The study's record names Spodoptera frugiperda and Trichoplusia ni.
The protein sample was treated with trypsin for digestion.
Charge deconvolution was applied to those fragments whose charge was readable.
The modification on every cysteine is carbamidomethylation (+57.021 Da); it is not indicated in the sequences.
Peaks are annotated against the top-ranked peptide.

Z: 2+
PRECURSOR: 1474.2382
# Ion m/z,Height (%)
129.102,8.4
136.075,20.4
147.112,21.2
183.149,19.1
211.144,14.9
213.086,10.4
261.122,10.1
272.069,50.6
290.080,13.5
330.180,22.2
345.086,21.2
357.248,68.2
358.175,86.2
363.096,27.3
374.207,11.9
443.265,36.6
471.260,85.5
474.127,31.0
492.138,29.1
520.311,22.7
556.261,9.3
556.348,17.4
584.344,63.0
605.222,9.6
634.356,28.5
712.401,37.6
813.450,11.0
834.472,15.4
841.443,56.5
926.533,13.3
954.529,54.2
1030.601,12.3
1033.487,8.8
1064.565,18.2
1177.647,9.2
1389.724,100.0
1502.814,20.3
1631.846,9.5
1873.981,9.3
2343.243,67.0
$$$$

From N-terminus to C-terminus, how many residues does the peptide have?
Peptide length = 25 residues.

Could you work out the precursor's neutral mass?
Computed: 2946.462 Da. Method: (m/z − 1.00728) × 2.

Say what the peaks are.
[(147.112, "y_1 +K"), (357.248, "y_3 +PI"), (520.311, "y_4 +Y"), (634.356, "y_5 +N"), (834.472, "y_7 +SI"), (1064.565, "y_9 +TE"), (1177.647, "y_10 +I"), (1389.724, "y_12 +PD"), (1502.814, "y_13 +L"), (1631.846, "y_14 +E"), (2343.243, "y_20"), (290.080, "b_2 +(+42.01)-SC"), (492.138, "b_4 +SD"), (605.222, "b_5 +L"), (129.102, "y_1-H2O"), (272.069, "b_2-H2O"), (474.127, "b_4-H2O"), (183.149, "internal-LP-CO"), (211.144, "internal-LP"), (213.086, "internal-PD"), (261.122, "internal-PY"), (345.086, "internal-CSD-H2O"), (358.175, "internal-PPY"), (363.096, "internal-CSD"), (374.207, "internal-PYL"), (471.260, "internal-LPPY"), (556.261, "internal-PDITE"), (584.344, "internal-PPYLL"), (712.401, "internal-PPYLLQ"), (136.075, "Imm-Y")]

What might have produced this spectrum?
(+42.01)-SCSDLPPYLLQELPDITESINYPIK
Match probability: 0.99

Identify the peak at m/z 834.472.
m/z 834.472 represents y_7, namely the last 7 residues (SINYPIK), charge 1+.

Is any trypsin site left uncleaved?
None present.

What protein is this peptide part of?
BLOC-2 complex member HPS5 homolog (LOC118271173, A0A9R0D776, Spodoptera frugiperda), residues 2 to 26 (shared; other genes: 1).